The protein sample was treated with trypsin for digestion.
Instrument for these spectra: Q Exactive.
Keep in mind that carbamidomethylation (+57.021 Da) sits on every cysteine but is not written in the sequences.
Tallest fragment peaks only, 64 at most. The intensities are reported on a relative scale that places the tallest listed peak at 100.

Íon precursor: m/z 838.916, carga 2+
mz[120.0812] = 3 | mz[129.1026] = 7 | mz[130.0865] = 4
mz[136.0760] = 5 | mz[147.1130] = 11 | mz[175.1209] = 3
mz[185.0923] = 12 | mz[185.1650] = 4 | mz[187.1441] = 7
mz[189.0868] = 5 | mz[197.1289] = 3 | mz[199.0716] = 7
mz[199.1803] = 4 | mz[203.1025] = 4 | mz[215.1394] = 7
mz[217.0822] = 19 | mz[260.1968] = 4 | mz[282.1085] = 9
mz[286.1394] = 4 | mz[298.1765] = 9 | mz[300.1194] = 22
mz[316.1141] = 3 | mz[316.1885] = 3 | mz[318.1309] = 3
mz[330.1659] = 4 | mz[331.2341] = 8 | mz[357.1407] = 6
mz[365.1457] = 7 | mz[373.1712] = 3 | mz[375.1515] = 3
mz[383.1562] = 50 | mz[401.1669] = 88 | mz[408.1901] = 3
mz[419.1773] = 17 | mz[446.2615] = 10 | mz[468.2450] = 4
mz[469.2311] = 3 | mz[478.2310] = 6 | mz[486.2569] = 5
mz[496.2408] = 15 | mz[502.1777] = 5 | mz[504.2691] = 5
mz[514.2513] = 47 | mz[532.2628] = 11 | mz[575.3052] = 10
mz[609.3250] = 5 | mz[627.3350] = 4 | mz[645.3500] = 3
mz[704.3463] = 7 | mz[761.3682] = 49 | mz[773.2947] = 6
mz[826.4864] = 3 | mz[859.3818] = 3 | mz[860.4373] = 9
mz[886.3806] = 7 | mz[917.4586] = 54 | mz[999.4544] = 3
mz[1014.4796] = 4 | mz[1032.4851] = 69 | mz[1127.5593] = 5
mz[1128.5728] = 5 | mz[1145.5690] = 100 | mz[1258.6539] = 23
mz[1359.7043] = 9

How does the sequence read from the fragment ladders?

The 2+ precursor ion, m/z 838.916, has neutral mass 1675.817 Da.

y fragments, read from the C-terminus, starting with one water and one proton (19.018):
y1 147.1130: +128.0952 = K
y2 260.1968: +113.0838 = L/I
y3 331.2341: +71.0373 = A
y4 446.2615: +115.0274 = D
y5 575.3052: +129.0437 = E
y6 704.3463: +129.0411 = E
y7 761.3682: +57.0219 = G
y8 860.4373: +99.0691 = V
y9 917.4586: +57.0213 = G
y10 1032.4851: +115.0265 = D
y11 1145.5690: +113.0839 = L/I
y12 1258.6539: +113.0849 = L/I
y13 1359.7043: +101.0504 = T
From the last y ion to the intact peptide (MH+): 317.12 = tentatively M + W, order unknown

b series, read from the N-terminus, starting from a proton (1.007):
b2 217.0822: +216.0749 = tentatively D + T, or E + S, order unknown
b3 318.1309: +101.0487 = T
b4 419.1773: +101.0464 = T
b5 532.2628: +113.0855 = L/I
b6 645.3500: +113.0872 = L/I

So far the sequence reads {216.0749}TTLLDGVGEEDALK, with masses in place of the unread parts. Each L may be isoleucine.

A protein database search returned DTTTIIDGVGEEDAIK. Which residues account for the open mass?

Gap 216.0749 -> DT (216.075)
Peptide mass: 1675.815 Da (calculated).

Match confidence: 99%
Ions assigned: 129.1026: y1-H2O, 130.0865: y1-NH3, 147.1130: y1, 185.0923: int(TT-H2O), 187.1441: int(TI-CO), 189.0868: a2, 197.1289: int(TI-H2O), 199.0716: b2-H2O, 203.1025: int(TT), 215.1394: int(TI), 217.0822: b2, 260.1968: y2, 286.1394: int(IDG), 298.1765: int(TTI-H2O), 300.1194: b3-H2O, 316.1141: int(GEE), 316.1885: int(TTI), 318.1309: b3, 331.2341: y3, 401.1669: b4-H2O, 419.1773: b4, 446.2615: y4, 504.2691: a5, 514.2513: b5-H2O, 532.2628: b5, 575.3052: y5, 627.3350: b6-H2O, 645.3500: b6, 704.3463: y6, 761.3682: y7, 860.4373: y8, 917.4586: y9, 1014.4796: y10-H2O, 1032.4851: y10, 1127.5593: y11-H2O, 1128.5728: y11-H2O isotope, 1145.5690: y11, 1258.6539: y12, 1359.7043: y13